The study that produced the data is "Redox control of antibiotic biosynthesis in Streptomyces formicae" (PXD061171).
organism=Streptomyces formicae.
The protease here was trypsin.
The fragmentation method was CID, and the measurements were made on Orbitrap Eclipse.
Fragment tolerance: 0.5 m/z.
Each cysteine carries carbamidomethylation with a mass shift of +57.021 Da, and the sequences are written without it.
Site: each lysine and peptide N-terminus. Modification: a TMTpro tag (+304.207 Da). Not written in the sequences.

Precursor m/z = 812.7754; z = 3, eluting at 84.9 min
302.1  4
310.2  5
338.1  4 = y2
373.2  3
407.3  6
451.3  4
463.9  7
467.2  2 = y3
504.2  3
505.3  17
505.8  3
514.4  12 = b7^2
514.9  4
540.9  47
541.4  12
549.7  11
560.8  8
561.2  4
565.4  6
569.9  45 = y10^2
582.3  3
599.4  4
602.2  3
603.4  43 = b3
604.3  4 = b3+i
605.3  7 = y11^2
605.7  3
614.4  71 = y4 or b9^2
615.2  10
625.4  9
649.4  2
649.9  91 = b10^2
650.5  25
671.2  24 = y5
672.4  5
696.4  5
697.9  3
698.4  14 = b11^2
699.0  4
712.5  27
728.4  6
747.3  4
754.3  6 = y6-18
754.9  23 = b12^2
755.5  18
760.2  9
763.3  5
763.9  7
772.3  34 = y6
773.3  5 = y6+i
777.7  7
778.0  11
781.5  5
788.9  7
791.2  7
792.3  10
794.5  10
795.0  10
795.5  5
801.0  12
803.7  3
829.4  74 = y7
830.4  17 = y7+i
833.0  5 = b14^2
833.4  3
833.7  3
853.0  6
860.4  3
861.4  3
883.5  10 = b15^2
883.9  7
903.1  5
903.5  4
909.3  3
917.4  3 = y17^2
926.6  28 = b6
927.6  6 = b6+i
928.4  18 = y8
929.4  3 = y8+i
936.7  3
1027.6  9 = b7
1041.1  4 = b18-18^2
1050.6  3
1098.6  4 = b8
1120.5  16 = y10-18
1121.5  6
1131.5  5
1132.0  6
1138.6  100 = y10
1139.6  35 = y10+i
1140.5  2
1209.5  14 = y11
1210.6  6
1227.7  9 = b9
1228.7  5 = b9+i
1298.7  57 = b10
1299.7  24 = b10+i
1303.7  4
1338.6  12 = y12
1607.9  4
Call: QAVPLITAEAPLVGTGM[Oxidation]EYR
Confidence: almost certain, 99%
Molecular formula: C102[13C]7H179N25[15N]2O33S
Monoisotopic mass: 2435.3055 Da
Backbone bonds with an ion: 13 of 19
From protein: DNA-directed RNA polymerase subunit beta (rpoB, A0A291QE99)
Protein positions: 600-619
Species: Streptomyces formicae
Stretches of unproven order: Q1-V3, P4-I6, G16-M17, Y19-R20